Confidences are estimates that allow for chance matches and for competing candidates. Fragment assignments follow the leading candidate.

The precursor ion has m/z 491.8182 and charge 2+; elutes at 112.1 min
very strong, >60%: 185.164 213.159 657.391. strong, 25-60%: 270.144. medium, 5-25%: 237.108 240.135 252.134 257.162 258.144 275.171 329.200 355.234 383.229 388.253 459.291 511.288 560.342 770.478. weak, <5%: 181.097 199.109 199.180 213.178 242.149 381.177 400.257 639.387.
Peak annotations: 275.171 = y2 +QK, 388.253 = y3 +L, 459.291 = y4 +A, 560.342 = y5 +T, 657.391 = y6 +P, 329.200 = y6++, 770.478 = y7 +I, 213.159 = b2 +VL, 257.162 = y2-H2O, 258.144 = y2-NH3, 639.387 = y6-H2O, 185.164 = a2, 181.097 = PT-H2O internal, 199.109 = PT internal, 242.149 = LQ internal, 252.134 = PTA-H2O internal, 270.144 = PTA internal, 383.229 = IPTA internal, 511.288 = PTALQ internal
Candidate sequences:
1) VLIPTALQK: 0.99
PTMs: none | Mass error: -0.4 ppm | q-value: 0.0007 | Order not fixed by the main ion series: V1-L2, Q8-K9

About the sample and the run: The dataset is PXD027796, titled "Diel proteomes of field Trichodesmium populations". Sample details: organism: Trichodesmium; material: colonies of mixed morphology; setting: open ocean surface, subtropical Atlantic; extract: SDS protein extract, tryptic digest. The proteins were cleaved with trypsin. The peptides were measured on Q Exactive HF.